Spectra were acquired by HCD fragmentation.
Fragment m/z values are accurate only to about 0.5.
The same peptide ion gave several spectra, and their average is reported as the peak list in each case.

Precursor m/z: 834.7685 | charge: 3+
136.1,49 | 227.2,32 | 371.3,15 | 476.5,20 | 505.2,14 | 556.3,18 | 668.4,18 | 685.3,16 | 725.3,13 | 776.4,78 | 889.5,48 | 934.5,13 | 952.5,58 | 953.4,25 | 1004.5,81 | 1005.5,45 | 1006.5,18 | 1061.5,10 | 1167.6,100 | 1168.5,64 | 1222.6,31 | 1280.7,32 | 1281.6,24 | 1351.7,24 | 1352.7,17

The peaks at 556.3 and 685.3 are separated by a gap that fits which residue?
With a residue mass of 129.0, glutamate (E) matches the gap of 129.0.

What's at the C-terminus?
R, arginine.

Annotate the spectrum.
776.4 (y6); 889.5 (y7); 1004.5 (y8); 1167.6 (y9); 1280.7 (y10); 1351.7 (y11); 227.2 (b2); 371.3 (b4); 556.3 (b6); 685.3 (b7); 952.5 (b10); 1222.6 (b13); 725.3 (b8-NH3); 934.5 (b10-H2O); 668.4 (b14 2+ or b7-NH3); 136.1 (imm(Y)); 953.4 (b10 13C); 1005.5 (y8 13C); 1168.5 (y9 13C); 1281.6 (y10 13C); 1352.7 (y11 13C)

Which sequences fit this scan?
IIGSGQEGPIAQALYDLILEDMR (prob. 0.99)

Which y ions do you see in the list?
y6, y7, y8, y9, y10 and y11.

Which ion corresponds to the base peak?
m/z 1167.6 is due to y9, that is, the last 9 residues (YDLILEDMR), charge 1+.

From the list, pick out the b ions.
b2, b4, b6, b7, b10 and b13.